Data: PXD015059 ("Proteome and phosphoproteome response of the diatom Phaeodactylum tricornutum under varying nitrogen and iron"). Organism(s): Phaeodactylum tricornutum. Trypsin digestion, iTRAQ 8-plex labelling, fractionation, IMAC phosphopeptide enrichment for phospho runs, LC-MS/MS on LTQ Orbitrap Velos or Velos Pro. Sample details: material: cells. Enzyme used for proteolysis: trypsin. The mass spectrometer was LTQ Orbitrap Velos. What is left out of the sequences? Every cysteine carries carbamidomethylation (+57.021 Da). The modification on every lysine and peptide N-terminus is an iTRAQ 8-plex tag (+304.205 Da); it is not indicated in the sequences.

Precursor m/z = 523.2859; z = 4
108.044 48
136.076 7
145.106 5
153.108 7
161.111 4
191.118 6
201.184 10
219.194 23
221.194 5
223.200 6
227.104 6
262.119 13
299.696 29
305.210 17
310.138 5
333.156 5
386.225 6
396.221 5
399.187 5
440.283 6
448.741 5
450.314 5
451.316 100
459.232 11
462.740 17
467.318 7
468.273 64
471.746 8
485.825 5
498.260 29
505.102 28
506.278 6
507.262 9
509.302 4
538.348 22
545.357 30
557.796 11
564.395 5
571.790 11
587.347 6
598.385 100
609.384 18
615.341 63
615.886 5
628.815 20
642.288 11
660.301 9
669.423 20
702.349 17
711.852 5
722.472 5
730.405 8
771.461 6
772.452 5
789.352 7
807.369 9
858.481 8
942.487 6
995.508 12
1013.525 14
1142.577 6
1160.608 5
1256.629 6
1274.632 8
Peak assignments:
m/z 451.316: y1
m/z 598.385: y2
m/z 299.696: y2++
m/z 669.423: y3
m/z 468.273: b1
m/z 615.341: b2
m/z 942.487: b5
m/z 1013.525: b6
m/z 1274.632: b8
m/z 995.508: b6-H2O
m/z 1142.577: b7-H2O
m/z 1256.629: b8-H2O
m/z 440.283: a1
m/z 587.347: a2
m/z 262.119: int. FN
m/z 333.156: int. AFN
m/z 399.187: int. PTQ[Deamidated]A
m/z 660.301: int. PTQ[Deamidated]AFN
m/z 136.076: immonium Y
m/z 305.210: cleaved tag
Putative peptide: YFPTQ[Deamidated]AFNFAFK (confidence 95%)
Matched intensity: 51%
Backbone bonds with an ion: 8 of 11
Source protein: ADP/ATP translocase (PTTT1_LOCUS19544, A0A8J9X2W8)
Protein positions: 82-93
Order not shown by the fragments: P3-Q5, F7-N8